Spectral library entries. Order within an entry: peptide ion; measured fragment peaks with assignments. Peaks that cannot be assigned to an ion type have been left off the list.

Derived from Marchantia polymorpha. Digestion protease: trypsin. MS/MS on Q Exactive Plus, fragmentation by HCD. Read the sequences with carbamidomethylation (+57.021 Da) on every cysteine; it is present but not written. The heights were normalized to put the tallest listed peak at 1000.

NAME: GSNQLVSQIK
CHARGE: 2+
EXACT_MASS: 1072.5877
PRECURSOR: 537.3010
m/z I Ion
101.071 90 imm(Q)
117.066 73 a2
127.050 49 b2-H2O
129.102 88 y1-H2O
130.086 120 y1-NH3
145.060 125 b2
147.112 330 y1
213.158 36 internal LV
216.097 137 internal SQ
241.093 76 b3-H2O
242.149 35 internal QL
243.108 300 internal NQ
259.102 67 b3
260.196 232 y2
297.154 65 internal VSQ-H2O
311.169 33 internal SQI-H2O
315.167 91 internal VSQ
329.180 45 internal SQI
330.140 50 internal SNQ
356.192 51 internal NQL
369.150 59 b4-H2O
370.134 85 b4-NH3
370.244 41 y3-H2O
371.228 49 y3-NH3
387.161 143 b4
388.254 76 y3
399.246 56 y7-H2O++
428.250 101 internal QLVS
472.248 38 a5
475.286 893 y4
483.218 76 b5-NH3
500.248 75 b5
528.786 41 parent-NH3++
574.354 1000 y5
582.286 34 b6-NH3
687.438 692 y6
798.470 156 y7-NH3
815.497 170 y7
929.534 59 y8
END
Reliability: very strong

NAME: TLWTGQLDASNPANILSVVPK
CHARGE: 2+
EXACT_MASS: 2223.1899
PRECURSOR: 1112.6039
m/z I Ion
101.070 65 imm(Q)
129.101 110 y1-H2O
147.111 150 y1
159.090 573 imm(W)
187.143 144 a2
215.138 214 b2
226.154 107 y2-H2O
242.149 295 internal QL
244.164 1000 y2
287.133 83 internal TGQ
288.133 86 internal WT
343.232 486 y3
401.214 205 b3
473.208 118 internal WTGQ
502.262 164 b4
529.331 226 y5
642.411 105 y6
669.326 106 b6-H2O
670.320 66 b6-NH3
687.339 136 b6
782.410 131 b7-H2O
800.421 145 b7
869.547 65 y8
915.454 83 b8
997.010 66 y19-NH3++
1037.635 566 y10
1151.651 192 y11
1238.703 319 y12
1309.723 238 y13
1424.759 487 y14
1537.847 354 y15
1665.891 64 y16
END
Reliability: very strong

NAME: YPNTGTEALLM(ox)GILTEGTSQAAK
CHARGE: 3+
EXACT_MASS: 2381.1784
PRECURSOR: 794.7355
m/z I Ion
102.055 180 imm(E)
104.053 117 imm(M)
129.101 151 y1-H2O
130.086 106 y1-NH3
136.075 113 imm(Y)
147.112 257 y1
201.122 122 y2-NH3
218.148 166 y2
289.184 144 y3
318.146 278 internal LM(ox)G
504.275 139 y5
605.324 156 y6
662.342 645 y7
791.383 438 y8
834.358 220 b8
892.431 979 y9
930.416 178 b9-NH3
947.441 486 b9
987.509 130 y10-H2O
1005.513 1000 y10
1043.497 113 b10-NH3
1060.523 388 b10
1175.623 240 y12
1207.556 107 b11
1264.586 395 b12
1377.667 171 b13
END
Reliability: very strong

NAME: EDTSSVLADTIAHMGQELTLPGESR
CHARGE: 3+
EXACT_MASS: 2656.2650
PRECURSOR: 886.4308
m/z I Ion
102.055 60 a1
171.076 73 internal TS-H2O
175.119 77 y1
189.086 59 internal TS
217.081 147 a2
227.066 130 b2-H2O
245.076 241 b2
258.107 76 internal QE
262.150 208 y2
273.137 50 y5++
328.113 309 b3-H2O
346.124 114 b3
401.202 62 internal LADT
415.144 181 b4-H2O
502.176 162 b5-H2O
520.183 49 b5
528.238 70 y5-NH3
545.266 1000 y5
601.244 202 b6-H2O
619.254 72 b6
658.350 223 y6
714.331 73 b7-H2O
727.854 240 y13++
759.397 372 y7
763.372 137 y14++
819.911 71 y15++
870.439 184 y16++
872.481 180 y8
927.950 370 y17++
954.467 66 y18-H2O++
963.469 694 y18++
1001.525 88 y9
1011.006 76 y19-H2O++
1011.507 106 y19-NH3++
1020.013 956 y19++
1069.549 286 y20++
1113.063 232 y21++
1156.577 175 y22++
1186.600 319 y11
1207.109 80 y23++
1317.641 219 y12
1454.697 161 y13
1525.729 132 y14
END
Reliability: very strong

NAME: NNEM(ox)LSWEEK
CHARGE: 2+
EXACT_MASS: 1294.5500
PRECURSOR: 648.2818
m/z I Ion
102.055 207 imm(E)
129.102 607 y1-H2O
130.086 407 y1-NH3
147.112 657 y1
212.066 490 b2-NH3
229.094 807 b2
258.145 421 y2-H2O
276.154 548 y2
341.108 625 b3-NH3
358.136 426 b3
387.187 253 y3-H2O
405.198 330 y3
488.142 267 b4-NH3
591.274 494 y4
678.307 1000 y5
791.392 810 y6
874.430 425 y7-CH4SO
938.424 619 y7
1049.453 161 y8-H2O
1067.458 350 y8
END
Reliability: very strong